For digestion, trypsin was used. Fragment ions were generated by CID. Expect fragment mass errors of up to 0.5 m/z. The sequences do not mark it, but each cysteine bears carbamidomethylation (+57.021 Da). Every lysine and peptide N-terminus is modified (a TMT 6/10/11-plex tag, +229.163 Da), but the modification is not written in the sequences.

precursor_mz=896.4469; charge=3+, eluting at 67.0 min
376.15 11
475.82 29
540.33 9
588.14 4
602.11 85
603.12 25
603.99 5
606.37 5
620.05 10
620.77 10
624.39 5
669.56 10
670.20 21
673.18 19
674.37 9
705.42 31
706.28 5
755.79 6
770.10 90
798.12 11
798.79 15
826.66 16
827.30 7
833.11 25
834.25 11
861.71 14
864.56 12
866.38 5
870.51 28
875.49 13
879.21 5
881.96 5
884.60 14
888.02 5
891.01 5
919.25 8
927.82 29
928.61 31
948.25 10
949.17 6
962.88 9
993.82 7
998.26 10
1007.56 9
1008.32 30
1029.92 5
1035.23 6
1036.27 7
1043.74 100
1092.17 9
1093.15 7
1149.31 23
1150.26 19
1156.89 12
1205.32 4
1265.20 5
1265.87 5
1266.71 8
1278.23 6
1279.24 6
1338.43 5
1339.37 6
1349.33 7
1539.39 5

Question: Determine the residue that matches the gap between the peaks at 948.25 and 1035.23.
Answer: It works out to 86.98, which fits serine (S) (residue mass 87.03).

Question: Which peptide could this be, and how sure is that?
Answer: KTFDECVAEGGSDCAPEK, 99%

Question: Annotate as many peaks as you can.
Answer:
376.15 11 y(1)
475.82 29 b(4)^2
540.33 9 b(5)^2
588.14 4 none
602.11 85 y(3)
603.12 25 y(3) isotope
603.99 5 none
606.37 5 none
620.05 10 b(6)^2
620.77 10 none
624.39 5 none
669.56 10 b(7)^2
670.20 21 none
673.18 19 y(4)
674.37 9 y(4) isotope
705.42 31 b(8)^2
706.28 5 none
755.79 6 none
770.10 90 b(9)^2
798.12 11 none
798.79 15 b(10)^2
826.66 16 b(11)^2
827.30 7 none
833.11 25 y(5)
834.25 11 y(5) isotope
861.71 14 b(12)-17^2 or b(12)-18^2
864.56 12 none
866.38 5 none
870.51 28 b(12)^2
875.49 13 none
879.21 5 none
881.96 5 none
884.60 14 none
888.02 5 none
891.01 5 none
919.25 8 none
927.82 29 b(13)^2
928.61 31 none
948.25 10 y(6)
949.17 6 y(6) isotope
962.88 9 none
993.82 7 none
998.26 10 none
1007.56 9 none
1008.32 30 b(14)^2
1029.92 5 none
1035.23 6 y(7)
1036.27 7 none
1043.74 100 b(15)^2
1092.17 9 y(8) or b(16)^2
1093.15 7 none
1149.31 23 y(9)
1150.26 19 y(9) isotope
1156.89 12 b(17)^2
1205.32 4 none
1265.20 5 none
1265.87 5 none
1266.71 8 none
1278.23 6 y(10)
1279.24 6 y(10) isotope
1338.43 5 b(7)
1339.37 6 none
1349.33 7 y(11)
1539.39 5 none